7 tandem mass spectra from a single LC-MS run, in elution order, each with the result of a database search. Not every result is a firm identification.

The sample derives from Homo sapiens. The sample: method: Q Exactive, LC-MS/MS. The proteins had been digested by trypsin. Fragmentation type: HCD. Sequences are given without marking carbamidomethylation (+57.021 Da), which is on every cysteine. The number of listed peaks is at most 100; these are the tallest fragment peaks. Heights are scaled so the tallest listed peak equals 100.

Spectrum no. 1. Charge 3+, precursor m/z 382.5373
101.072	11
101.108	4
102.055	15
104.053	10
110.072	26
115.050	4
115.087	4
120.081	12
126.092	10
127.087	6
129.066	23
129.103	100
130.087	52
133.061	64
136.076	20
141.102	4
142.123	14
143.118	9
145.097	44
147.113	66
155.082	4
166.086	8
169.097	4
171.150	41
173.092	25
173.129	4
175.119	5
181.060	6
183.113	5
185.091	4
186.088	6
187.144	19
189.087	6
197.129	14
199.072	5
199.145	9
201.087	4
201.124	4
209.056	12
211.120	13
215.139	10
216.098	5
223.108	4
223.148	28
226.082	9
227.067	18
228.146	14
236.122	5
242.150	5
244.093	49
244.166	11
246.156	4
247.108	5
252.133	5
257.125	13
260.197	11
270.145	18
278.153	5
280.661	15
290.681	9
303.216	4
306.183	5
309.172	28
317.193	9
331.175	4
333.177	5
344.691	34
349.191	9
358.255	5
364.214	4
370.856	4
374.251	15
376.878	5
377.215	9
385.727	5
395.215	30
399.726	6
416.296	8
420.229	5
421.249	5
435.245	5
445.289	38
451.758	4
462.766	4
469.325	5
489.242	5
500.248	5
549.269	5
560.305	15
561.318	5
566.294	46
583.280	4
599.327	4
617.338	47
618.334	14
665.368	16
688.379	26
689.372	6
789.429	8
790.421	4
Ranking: {"DQITAGN[+0.9840]AARK": "99%"}
Chemical formula: C46H80N16O18
Precursor error: +5.6 ppm
Backbone bonds with an ion: 9 of 10
Protein: Bifunctional phosphoribosylaminoimidazole carboxylase/phosphoribosylaminoimidazole succinocarboxamide synthetase (PAICS, P22234)
Protein positions: 37-47
Species: Homo sapiens
Neutral mass: 1144.590 Da
Residues whose order the peaks leave open: D1-Q2
What each peak is: immonium Q 101.072; immonium K 101.108; y1-H2O 129.103; y1-NH3 130.087; y1 147.113; a2 216.098; y4++ 223.148; b2-H2O 226.082; b2-NH3 227.067; b2 244.093; y5++ 280.661; y2 303.216; y6++ 309.172; y7++ 344.691; y3 374.251; y8++ 395.215; y4 445.289; y9++ 451.758; b10++ 500.248; y6 617.338; y7 688.379; y8 789.429

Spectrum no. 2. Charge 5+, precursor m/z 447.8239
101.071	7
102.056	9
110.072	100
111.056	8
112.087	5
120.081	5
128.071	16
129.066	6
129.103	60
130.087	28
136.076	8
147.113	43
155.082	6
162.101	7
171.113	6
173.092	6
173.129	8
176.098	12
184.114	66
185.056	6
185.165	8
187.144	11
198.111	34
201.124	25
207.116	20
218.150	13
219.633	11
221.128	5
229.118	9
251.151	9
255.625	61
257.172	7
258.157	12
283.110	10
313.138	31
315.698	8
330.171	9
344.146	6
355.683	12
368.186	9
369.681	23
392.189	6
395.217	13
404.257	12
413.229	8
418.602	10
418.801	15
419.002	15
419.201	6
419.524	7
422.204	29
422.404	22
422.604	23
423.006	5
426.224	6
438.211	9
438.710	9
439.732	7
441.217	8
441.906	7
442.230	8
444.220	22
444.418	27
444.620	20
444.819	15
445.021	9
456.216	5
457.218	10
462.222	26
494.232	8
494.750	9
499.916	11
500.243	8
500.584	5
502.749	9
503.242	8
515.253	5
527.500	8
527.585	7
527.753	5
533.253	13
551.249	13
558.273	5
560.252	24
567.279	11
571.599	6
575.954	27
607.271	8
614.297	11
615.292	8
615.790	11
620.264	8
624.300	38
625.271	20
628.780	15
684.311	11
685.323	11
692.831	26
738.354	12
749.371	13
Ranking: {"RTHN[+0.9840]DIIHNENMRQGRDK": "99%"}
Chemical formula: C89H147N35O31S
Precursor error: +4.8 ppm
Backbone bonds with an ion: 9 of 17
Protein: Ezrin (EZR, P15311)
Protein positions: 547-564
Species: Homo sapiens
Neutral mass: 2234.083 Da
Residues whose order the peaks leave open: R1-T2, E10-D17
What each peak is: immonium Q 101.071; immonium E 102.056; immonium H 110.072; immonium R-NH3 112.087; y1-H2O 129.103; y1-NH3 130.087; y1 147.113; b3++ 198.111; int(DI-CO) 201.124; int(DI) 229.118; int(IH) 251.151; b4++ 255.625; b2 258.157; b5++ 313.138; b8+++ 330.171; int(N[+0.9840]DI) 344.146; b9+++ 368.186; b6++ 369.681; b3 395.217; b7++ 426.224; prec-H2O^5 444.220; prec-NH3^5 444.418; prec-NH3^5 iso1 444.620; prec-NH3^5 iso2 444.819; prec-NH3^5 iso3 445.021; int(QGRD) 457.218; y11+++ 462.222; b8++ 494.750; y12+++ 499.916; y9-H2O++ 558.273; y9++ 567.279; y14+++ 575.954; y15+++ 614.297; y10-H2O++ 615.292; y10-NH3++ 615.790; y10++ 624.300; b5 625.271; y11-NH3++ 684.311; y11++ 692.831; b6 738.354; y12++ 749.371

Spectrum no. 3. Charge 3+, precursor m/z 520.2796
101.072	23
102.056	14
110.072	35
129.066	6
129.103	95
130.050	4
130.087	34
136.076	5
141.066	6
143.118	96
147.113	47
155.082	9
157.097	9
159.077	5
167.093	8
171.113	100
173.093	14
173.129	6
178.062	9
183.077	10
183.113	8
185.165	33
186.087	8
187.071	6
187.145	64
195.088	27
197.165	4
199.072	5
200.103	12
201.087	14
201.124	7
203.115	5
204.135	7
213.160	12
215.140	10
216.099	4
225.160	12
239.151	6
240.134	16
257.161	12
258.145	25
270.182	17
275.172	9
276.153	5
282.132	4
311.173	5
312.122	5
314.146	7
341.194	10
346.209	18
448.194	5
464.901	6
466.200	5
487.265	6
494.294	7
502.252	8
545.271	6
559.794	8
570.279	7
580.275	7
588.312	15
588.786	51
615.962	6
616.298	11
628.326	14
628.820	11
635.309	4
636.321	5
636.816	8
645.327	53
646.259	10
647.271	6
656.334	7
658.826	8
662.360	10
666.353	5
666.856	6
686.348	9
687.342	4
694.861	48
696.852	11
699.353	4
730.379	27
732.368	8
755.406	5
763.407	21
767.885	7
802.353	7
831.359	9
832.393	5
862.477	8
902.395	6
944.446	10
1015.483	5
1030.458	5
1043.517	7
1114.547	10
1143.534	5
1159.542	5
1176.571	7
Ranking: {"VAVLSQNRTEN[+0.9840]AQK": "70%", "VAVLSQN[+0.9840]RTENAQK": "25%"}
Protein: Acetyl-CoA acetyltransferase, cytosolic (ACAT2, Q9BWD1)
Protein positions: 181-194
Species: Homo sapiens
Neutral mass: 1557.817 Da
What each peak is for the leading candidate: immonium Q 101.072; immonium E 102.056; y1-H2O 129.103; y1-NH3 130.087; a2 143.118; y1 147.113; int(N[+0.9840]A-CO) 159.077; b2 171.113; int(LS-CO) 173.129; int(LS-H2O) 183.113; int(VL-CO) 185.165; int(N[+0.9840]A) 187.071; int(AQ) 200.103; int(LS) 201.124; int(VL) 213.160; int(SQ) 216.099; y2-H2O 257.161; y2-NH3 258.145; b3 270.182; y2 275.172; y3 346.209; y9++ 545.271; y10-NH3++ 580.275; y10++ 588.786; y11-H2O++ 636.321; y11-NH3++ 636.816; y11++ 645.327; y12-NH3++ 686.348; y12++ 694.861; y13++ 730.379; y8-NH3 944.446; y10-NH3 1159.542; y10 1176.571

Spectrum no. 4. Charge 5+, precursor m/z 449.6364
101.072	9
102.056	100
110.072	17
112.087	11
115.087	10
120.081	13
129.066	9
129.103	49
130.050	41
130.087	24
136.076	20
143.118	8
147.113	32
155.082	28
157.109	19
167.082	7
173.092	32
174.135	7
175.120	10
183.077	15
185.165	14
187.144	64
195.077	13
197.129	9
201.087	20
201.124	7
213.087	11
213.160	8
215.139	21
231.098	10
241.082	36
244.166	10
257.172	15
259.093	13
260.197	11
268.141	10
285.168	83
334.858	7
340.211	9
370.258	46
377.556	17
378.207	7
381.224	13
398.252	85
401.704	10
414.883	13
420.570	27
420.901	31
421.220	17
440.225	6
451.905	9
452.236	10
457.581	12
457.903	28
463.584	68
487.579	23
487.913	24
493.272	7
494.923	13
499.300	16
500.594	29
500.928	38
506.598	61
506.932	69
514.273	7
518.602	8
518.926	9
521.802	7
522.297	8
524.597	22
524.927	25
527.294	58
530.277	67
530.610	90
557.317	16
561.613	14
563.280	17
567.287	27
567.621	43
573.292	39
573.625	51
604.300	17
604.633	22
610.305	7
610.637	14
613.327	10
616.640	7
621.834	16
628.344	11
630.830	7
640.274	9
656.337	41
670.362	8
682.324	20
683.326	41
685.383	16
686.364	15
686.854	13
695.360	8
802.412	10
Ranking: {"RQLEEAEEEATRANASRRK": "99%"}
Chemical formula: C89H154N34O34
Precursor error: +4.0 ppm
Backbone bonds with an ion: 9 of 18
Protein: Myosin-10 (MYH10, P35580)
Protein positions: 1884-1902
Species: Homo sapiens
Neutral mass: 2243.146 Da
Residues whose order the peaks leave open: R1-Q2, A10-R18
What each peak is: immonium Q 101.072; immonium E 102.056; immonium R-NH3 112.087; y1-H2O 129.103; y1-NH3 130.087; y1 147.113; a2 257.172; b2-NH3 268.141; b2 285.168; a3 370.258; y10+++ 377.556; b3-NH3 381.224; b3 398.252; y11+++ 420.570; y11+++ iso1 420.901; y12+++ 463.584; a4 499.300; y13+++ 506.598; y13+++ iso1 506.932; y9-NH3++ 521.802; b4 527.294; y14+++ 530.277; y14+++ iso1 530.610; y10-NH3++ 557.317; y15+++ 573.292; y15+++ iso1 573.625; y11-NH3++ 621.834; a5 628.344; b5 656.337; y12-NH3++ 686.364

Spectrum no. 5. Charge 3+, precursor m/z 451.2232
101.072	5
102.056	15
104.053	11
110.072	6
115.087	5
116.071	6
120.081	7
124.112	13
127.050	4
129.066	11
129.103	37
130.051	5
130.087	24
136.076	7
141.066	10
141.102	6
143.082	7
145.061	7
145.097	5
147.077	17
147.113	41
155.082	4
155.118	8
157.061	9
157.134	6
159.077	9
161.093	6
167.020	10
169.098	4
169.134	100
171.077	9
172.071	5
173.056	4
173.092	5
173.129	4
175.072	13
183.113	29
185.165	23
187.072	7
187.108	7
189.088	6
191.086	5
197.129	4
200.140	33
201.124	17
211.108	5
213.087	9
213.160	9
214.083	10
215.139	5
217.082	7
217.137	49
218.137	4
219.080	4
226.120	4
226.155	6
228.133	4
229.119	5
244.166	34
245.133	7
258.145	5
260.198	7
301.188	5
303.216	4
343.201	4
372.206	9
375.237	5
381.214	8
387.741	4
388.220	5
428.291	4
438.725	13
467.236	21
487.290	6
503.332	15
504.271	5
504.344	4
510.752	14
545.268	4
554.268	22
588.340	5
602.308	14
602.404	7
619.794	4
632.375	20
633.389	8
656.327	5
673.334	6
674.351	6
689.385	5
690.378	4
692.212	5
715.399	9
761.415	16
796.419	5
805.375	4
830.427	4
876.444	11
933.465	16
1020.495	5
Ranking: {"LMSSGN[+0.9840]EESLRK": "99%"}
Chemical formula: C54H94N16O22S
Precursor error: +2.1 ppm
Backbone bonds with an ion: 10 of 11
Protein: Carnitine O-palmitoyltransferase 2, mitochondrial (CPT2, P23786)
Protein positions: 306-317
Species: Homo sapiens
Neutral mass: 1350.648 Da
Residues whose order the peaks leave open: S9-L10
What each peak is: immonium E 102.056; immonium M 104.053; y1-H2O 129.103; y1-NH3 130.087; y1 147.113; y3-NH3++ 200.140; a2 217.137; b2 245.133; y2 303.216; y6-H2O++ 372.206; y6++ 381.214; y7++ 438.725; y8++ 467.236; y4 503.332; y9++ 510.752; y10-H2O++ 545.268; y10++ 554.268; y11++ 619.794; y5 632.375; y6 761.415; y7 876.444; y8 933.465; y9 1020.495

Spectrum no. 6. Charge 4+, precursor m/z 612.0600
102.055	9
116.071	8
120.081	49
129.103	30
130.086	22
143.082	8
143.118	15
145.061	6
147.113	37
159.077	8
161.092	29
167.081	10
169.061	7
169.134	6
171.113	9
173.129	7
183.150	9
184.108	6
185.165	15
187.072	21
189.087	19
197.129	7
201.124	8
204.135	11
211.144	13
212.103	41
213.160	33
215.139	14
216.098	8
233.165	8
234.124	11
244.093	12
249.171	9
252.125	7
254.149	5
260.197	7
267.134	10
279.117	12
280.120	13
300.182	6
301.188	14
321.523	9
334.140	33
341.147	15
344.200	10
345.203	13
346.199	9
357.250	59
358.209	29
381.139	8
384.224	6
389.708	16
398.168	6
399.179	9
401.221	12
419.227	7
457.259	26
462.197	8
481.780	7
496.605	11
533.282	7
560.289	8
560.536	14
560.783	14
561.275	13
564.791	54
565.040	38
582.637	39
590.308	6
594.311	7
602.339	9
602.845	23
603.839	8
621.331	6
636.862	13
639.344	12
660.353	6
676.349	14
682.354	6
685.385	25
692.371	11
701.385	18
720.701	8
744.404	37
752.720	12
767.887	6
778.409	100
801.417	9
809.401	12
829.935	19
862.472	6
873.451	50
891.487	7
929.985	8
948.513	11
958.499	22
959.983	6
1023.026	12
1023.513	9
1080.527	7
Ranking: {"TSPNEGLSGNPADLERREAVFGK isolated at M+1": "65%", "TSPN[+0.9840]EGLSGNPADLERREAVFGK": "25%"}
Protein: Plasma membrane calcium-transporting ATPase 1 (ATP2B1, P20020)
Protein positions: 65-87
Species: Homo sapiens
Neutral mass: 2444.211 Da (M+1 peak)
What each peak is for the leading candidate: immonium E 102.055; immonium F 120.081; y1-H2O 129.103; y1-NH3 130.086; y1 147.113; a2 161.092; b2 189.087; y2 204.135; y8+++ 321.523; int(PNE) 341.147; int(PNEG) 398.168; y8++ 481.780; y13+++ 496.605; y21++++ 564.791; y21++++ iso1 565.040; y16+++ 582.637; y10++ 602.845; y18+++ 639.344; y11++ 660.353; y19+++ 682.354; y13++ 744.404; y21+++ 752.720; y14++ 801.417; y15++ 829.935; y16++ 873.451; y17++ 929.985; y18++ 958.499; y19++ 1023.026

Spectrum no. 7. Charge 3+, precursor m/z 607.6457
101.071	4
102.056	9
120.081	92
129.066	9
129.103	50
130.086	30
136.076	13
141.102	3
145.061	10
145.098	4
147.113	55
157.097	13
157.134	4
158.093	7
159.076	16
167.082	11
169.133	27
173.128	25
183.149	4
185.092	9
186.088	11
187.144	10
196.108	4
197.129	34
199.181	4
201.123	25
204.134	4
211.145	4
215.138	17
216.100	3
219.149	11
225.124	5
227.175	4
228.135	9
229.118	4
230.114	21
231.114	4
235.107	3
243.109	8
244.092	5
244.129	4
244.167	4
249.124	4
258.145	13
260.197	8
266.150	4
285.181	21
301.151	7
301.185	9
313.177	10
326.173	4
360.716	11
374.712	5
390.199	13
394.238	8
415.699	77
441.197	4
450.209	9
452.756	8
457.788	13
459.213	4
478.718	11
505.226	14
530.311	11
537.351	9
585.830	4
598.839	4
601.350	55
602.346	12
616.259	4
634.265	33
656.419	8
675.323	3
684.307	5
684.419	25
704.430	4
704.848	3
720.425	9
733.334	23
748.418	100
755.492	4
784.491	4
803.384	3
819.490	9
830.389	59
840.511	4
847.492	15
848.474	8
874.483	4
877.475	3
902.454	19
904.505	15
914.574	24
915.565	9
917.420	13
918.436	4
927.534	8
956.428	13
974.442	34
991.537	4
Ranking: {"M[+15.9949]RIIAFVGSPVEDNEK": "99%"}
Chemical formula: C79H129N21O26S
Precursor error: +0.8 ppm
Backbone bonds with an ion: 11 of 15
Protein: 26S proteasome non-ATPase regulatory subunit 4 (PSMD4, P55036)
Protein positions: 107-122
Species: Homo sapiens
Neutral mass: 1819.915 Da
Residues whose order the peaks leave open: M1-I4, N14-E15
What each peak is: immonium E 102.056; immonium F 120.081; y1-H2O 129.103; y1-NH3 130.086; int(GS) 145.061; y1 147.113; int(VG) 157.097; int(SP-H2O) 167.082; int(PV-CO) 169.133; int(SP) 185.092; int(PV) 197.129; int(II-CO) 199.181; int(VE-CO) 201.123; int(NE-CO) 216.100; int(II) 227.175; int(VE) 229.118; int(NE) 244.092; int(VGS) 244.129; y2-H2O 258.145; int(PVE) 326.173; b6++ 374.712; y3 390.199; y7++ 415.699; int(PVED) 441.197; y8-H2O++ 450.209; b8++ 452.756; y8++ 459.213; y9-H2O++ 478.718; y4 505.226; b4 530.311; b5-CH4SO 537.351; b5 601.350; y5-H2O 616.259; y5 634.265; b6-CH4SO 684.419; a6 720.425; y6 733.334; b6 748.418; a7 819.490; y7 830.389; b8-CH4SO 840.511; b7 847.492; b8 904.505; y8 917.420; b9-CH4SO 927.534; y9-H2O 956.428; y9 974.442; b9 991.537